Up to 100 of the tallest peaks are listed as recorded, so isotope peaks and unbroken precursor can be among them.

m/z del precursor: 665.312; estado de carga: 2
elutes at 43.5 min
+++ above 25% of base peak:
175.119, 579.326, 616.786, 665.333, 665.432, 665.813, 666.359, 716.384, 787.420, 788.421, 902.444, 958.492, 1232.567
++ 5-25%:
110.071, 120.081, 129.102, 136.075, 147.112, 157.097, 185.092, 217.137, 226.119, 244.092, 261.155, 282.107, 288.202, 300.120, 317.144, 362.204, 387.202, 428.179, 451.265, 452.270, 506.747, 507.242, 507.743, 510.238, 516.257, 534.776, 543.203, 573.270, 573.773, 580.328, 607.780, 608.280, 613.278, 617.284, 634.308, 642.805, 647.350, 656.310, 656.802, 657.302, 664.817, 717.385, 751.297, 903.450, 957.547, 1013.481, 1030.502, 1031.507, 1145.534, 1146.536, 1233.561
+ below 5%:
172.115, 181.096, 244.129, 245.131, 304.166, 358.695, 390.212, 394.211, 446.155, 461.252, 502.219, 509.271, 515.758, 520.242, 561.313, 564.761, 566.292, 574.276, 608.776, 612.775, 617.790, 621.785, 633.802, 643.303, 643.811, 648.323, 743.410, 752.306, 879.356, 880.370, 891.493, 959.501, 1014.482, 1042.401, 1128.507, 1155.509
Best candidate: PSDQDAHQYLR, 99%
Matched intensity: 58% | Bonds covered: 10 of 10 | Taxon: Homo sapiens | Observed mass: 1328.609 Da | Order not shown by the fragments: none
Fragment matches: 175.119 y1+, 288.202 y2+, 451.265 y3+, 579.326 y4+, 716.384 y5+, 358.695 y5++, 787.420 y6+, 394.211 y6++, 902.444 y7+, 1030.502 y8+, 515.758 y8++, 1145.534 y9+, 573.270 y9++, 1232.567 y10+, 616.786 y10++, 185.092 b2+, 300.120 b3+, 428.179 b4+, 543.203 b5+, 751.297 b7+, 879.356 b8+, 1155.509 b10+, 561.313 y4-H2O+, 1013.481 y8-NH3+, 506.747 y8-H2O++, 507.242 y8-NH3++, 1128.507 y9-NH3+, 564.761 y9-NH3++, 607.780 y10-H2O++, 608.280 y10-NH3++, 282.107 b3-H2O+, 157.097 a2+, 656.310 precursor-H2O++, 656.802 precursor-NH3++, 244.092 internal DQ, 446.155 internal SDQD, 110.071 imm H, 136.075 imm Y, 452.270 y3+ isotope, 507.743 y8-NH3++ isotope, 573.773 y9++ isotope, 574.276 y9++ 2nd isotope, 580.328 y4+ isotope, 608.776 y10-NH3++ isotope, 617.284 y10++ isotope, 617.790 y10++ 2nd isotope, 657.302 precursor-NH3++ isotope, 717.385 y5+ isotope, 752.306 b7+ isotope, 788.421 y6+ isotope, 903.450 y7+ isotope, 1014.482 y8-NH3+ isotope, 1031.507 y8+ isotope, 1146.536 y9+ isotope, 1233.561 y10+ isotope

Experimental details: Biological source: Homo sapiens. Fragmentation by HCD.